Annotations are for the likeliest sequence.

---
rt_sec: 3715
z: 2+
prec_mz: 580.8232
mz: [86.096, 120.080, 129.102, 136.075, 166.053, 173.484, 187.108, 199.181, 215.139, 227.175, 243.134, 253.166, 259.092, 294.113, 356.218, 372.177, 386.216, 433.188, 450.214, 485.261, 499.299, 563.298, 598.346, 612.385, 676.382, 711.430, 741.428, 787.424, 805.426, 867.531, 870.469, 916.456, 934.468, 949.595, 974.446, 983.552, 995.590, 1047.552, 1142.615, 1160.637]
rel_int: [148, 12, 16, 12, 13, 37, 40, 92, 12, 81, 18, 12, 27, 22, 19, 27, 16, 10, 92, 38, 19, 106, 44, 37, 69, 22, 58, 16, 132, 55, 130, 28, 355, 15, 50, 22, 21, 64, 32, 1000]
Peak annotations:
immonium L/I 86.096
y1 166.053
a2 199.181
internal LE-CO 215.139
b2 227.175
internal LE 243.134
internal EE 259.092
y2 294.113
b3 356.218
internal LEE 372.177
y3-CH4SO 386.216
y3-NH3 433.188
y3 450.214
b4 485.261
y4-CH4SO 499.299
y4 563.298
b5 598.346
y5-CH4SO 612.385
y5 676.382
b6 711.430
y6-CH4SO 741.428
y6 805.426
b7 867.531
y7-CH4SO 870.469
y7-H2O 916.456
y7 934.468
y8-CH4SO 983.552
b8 995.590
y8 1047.552
precursor 1160.637
Best candidate: ILEEIIRQM[Oxidation] (0.99)
Modified residues: oxidation on M9 | Monoisotopic mass: 1159.6271 Da | Precursor error: +4.1 ppm | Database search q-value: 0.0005 | Protein: 7-methylguanosine phosphate-specific 5'-nucleotidase (NT5C3B, Q969T7) | Position in protein: 162-170 | Taxon: Homo sapiens | Order not fixed by the main ion series: none

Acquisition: Material from Homo sapiens was analysed. The samples were not digested with a protease. Source instrument: Orbitrap Fusion.